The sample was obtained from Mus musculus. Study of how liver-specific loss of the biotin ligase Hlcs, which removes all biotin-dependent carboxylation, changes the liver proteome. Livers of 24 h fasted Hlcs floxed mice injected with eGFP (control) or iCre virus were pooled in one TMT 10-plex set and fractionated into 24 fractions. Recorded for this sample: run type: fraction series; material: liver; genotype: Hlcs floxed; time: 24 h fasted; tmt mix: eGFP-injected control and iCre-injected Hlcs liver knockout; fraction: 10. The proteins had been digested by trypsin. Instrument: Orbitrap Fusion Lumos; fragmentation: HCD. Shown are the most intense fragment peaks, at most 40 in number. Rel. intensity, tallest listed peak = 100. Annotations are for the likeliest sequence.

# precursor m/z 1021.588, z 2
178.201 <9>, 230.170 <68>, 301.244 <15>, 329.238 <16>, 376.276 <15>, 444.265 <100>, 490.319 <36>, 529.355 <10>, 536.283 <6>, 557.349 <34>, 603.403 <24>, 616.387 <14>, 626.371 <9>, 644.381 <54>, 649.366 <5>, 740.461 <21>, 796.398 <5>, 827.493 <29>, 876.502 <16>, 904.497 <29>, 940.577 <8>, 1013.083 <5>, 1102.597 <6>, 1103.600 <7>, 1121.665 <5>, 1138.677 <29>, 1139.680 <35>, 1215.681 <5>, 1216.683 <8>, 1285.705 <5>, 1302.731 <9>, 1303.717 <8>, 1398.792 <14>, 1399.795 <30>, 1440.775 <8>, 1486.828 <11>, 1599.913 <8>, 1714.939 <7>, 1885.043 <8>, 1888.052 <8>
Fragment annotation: intact tag 230.170, a1 301.244, b1 329.238, y1 376.276, b2 444.265, y2 490.319, a3 529.355, PTISH internal 536.283, b3 557.349, y3 603.403, a4 616.387, b4-18 626.371, b4 644.381, PTISHI internal 649.366, y4 740.461, y5 827.493, a6 876.502, b6 904.497, y6 940.577, precursor-17^2 1013.083, b8 1102.597, b8 isotope 1103.600, y8 1138.677, y8 isotope 1139.680, b9 1215.681, b9 isotope 1216.683, y10 1398.792
Putative IDs:
  [TMT6plex]-VDLSPYPTISHINK[TMT6plex] (99%)
PTMs: a TMT 6/10/11-plex tag on the N-terminus and a TMT 6/10/11-plex tag on K14
Theoretical neutral mass: 2041.1614 Da
Bond coverage: 11 of 13
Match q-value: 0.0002
Protein's organism: Mus musculus
Neutral mass: 2041.161 Da